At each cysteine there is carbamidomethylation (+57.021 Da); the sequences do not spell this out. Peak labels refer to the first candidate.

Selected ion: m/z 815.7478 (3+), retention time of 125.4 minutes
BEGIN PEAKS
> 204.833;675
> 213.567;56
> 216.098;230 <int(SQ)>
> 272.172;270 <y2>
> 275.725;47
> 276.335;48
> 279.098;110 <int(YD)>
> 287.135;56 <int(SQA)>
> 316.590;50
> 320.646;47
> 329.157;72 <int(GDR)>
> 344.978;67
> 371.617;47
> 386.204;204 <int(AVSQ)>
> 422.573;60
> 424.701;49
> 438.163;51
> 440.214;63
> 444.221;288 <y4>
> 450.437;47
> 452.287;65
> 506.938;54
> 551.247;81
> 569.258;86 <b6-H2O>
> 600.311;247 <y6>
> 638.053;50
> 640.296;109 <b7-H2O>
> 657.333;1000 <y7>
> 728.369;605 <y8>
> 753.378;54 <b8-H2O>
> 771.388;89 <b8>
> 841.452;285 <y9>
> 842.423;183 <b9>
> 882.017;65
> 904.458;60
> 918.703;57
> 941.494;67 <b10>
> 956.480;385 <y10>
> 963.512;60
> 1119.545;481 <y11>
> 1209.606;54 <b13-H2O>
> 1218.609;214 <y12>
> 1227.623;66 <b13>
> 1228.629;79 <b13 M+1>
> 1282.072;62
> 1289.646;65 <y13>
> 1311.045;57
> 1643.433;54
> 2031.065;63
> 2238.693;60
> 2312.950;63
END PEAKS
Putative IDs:
1. EAADSLALAVSQAVYDLAGGVGDRP (confidence 0.99)
PTMs: none; Calculated mass: 2444.2183 Da; Precursor error: +1.3 ppm; Intensity explained: 71%; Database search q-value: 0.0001; Neutral mass: 2444.222 Da

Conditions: The protease here was trypsin. Instrument of acquisition: Q Exactive.